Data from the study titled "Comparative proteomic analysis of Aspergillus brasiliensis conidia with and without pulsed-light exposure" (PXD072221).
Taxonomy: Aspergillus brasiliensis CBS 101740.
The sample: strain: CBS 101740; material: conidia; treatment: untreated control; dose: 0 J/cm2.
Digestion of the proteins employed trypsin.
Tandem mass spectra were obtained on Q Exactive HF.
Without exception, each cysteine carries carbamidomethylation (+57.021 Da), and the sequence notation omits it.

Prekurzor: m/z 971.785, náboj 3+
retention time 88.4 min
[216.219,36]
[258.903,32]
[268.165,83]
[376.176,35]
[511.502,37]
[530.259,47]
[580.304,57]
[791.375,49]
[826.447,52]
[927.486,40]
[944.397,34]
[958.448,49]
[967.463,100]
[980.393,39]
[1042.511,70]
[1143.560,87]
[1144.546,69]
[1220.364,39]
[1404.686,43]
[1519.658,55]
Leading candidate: TSTSTSDGSGVPGIFDNFTDTFVNAFTK, probability 90%
PTMs: none; Explained intensity: 56%; Cleavages seen: 6 of 27; Source protein: Sorting nexin-4 (ASPBRDRAFT_52713, A0A1L9USI9); Observed mass: 2912.333 Da
Fragment annotation: int. PGI = 268.165 | int. PGIFD = 530.259 | y5 = 580.304 | y7 = 826.447 | y8 = 927.486 | y17-H2O 2+ = 958.448 | y17 2+ = 967.463 | y9 = 1042.511 | y10 = 1143.560